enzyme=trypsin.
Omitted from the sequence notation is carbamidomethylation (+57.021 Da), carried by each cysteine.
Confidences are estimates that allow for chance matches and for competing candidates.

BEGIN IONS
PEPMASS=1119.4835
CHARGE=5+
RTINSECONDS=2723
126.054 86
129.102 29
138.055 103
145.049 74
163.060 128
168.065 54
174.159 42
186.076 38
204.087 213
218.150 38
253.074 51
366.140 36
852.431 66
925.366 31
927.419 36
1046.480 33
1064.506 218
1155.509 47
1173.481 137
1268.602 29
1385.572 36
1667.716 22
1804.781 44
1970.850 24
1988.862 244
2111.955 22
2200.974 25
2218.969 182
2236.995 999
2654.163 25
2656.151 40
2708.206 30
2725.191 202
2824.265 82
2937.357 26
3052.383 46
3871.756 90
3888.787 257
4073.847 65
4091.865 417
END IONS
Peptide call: no reliable match